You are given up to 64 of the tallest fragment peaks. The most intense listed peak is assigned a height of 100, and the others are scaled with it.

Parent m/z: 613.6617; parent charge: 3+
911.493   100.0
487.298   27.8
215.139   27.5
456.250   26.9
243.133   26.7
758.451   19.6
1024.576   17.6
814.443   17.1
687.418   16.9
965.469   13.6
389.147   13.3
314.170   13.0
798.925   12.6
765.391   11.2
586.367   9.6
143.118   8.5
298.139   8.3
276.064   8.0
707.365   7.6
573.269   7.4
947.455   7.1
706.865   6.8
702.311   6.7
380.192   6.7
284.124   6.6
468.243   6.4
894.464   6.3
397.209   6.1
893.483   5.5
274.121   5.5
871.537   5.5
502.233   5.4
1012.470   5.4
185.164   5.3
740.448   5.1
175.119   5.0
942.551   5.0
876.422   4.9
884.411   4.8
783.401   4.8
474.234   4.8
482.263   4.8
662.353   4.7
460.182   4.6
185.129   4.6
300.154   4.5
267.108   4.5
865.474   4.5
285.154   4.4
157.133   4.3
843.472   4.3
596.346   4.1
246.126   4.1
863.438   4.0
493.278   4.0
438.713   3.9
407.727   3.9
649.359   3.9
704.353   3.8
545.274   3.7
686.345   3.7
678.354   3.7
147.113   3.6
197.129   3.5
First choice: LEALDC(+57.02)ILPPTRPTDK [99%]
Modifications: carbamidomethylation on C6
Mass error: +1.4 ppm
Matched intensity: 56%
Fragment ions: 911.493 = y8+; 215.139 = a2+; 456.250 = y8++; 243.133 = b2+; 1024.576 = y9+; 814.443 = y7+; 389.147 = internal-LDC(+57.02); 314.170 = b3+; 798.925 = y14++; 276.064 = internal-DC(+57.02); 707.365 = y12++ isotope; 706.865 = y12++; 702.311 = b6+; 894.464 = y8-NH3+; 893.483 = y8-H2O+; 274.121 = internal-C(+57.02)I; 502.233 = internal-LDC(+57.02)I; 460.182 = internal-ALDC(+57.02); 185.129 = internal-AL; 300.154 = internal-ALD; 157.133 = internal-AL-CO; 246.126 = internal-C(+57.02)I-CO; 863.438 = y15++; 407.727 = y7++; 147.113 = y1+

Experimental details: The material is from Homo sapiens. The sample: strain: NB4; material: cells; medium: RPMI-1640; method: label-free nanoLC-MS/MS, Q Exactive, Top10 HCD. Fragmented using HCD.